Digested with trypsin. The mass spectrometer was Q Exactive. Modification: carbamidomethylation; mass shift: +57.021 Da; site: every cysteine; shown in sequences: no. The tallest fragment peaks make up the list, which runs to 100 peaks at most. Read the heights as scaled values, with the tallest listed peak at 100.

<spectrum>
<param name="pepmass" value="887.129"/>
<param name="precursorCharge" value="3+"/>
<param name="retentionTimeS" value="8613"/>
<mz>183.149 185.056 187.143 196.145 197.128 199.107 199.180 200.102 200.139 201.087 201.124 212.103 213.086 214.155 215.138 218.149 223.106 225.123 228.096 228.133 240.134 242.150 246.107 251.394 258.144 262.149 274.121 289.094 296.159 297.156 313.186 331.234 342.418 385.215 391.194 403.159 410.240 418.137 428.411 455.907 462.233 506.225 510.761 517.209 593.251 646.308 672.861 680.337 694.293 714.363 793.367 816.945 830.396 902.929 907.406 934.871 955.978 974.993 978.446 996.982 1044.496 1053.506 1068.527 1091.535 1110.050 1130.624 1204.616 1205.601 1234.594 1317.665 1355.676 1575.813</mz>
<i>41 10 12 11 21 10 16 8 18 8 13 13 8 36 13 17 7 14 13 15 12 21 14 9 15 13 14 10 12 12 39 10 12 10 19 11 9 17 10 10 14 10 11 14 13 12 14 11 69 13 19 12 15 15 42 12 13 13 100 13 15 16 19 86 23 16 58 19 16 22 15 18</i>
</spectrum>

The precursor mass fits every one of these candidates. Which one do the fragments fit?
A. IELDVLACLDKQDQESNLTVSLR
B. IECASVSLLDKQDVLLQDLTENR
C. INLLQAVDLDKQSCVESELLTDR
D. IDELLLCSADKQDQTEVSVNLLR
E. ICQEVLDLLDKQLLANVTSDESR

E, i.e. ICQEVLDLLDKQLLANVTSDESR. How many b and y ions does each candidate match? 0 for A, 1 for B, 2 for C, 0 for D and 12 for E.

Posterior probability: 99%
Peak identities:
- y9, 978.446
- y10, 1091.535
- y6, 694.293
- y11, 1204.616
- y8, 907.406
- y3, 391.194
- y7, 793.367
- y14, 1575.813
- CQE internal, 418.137
- b22-NH3(2+), 1234.594
- b2, 274.121
- CQEV internal, 517.209
- y2, 262.149
- y5, 593.251
- y4, 506.225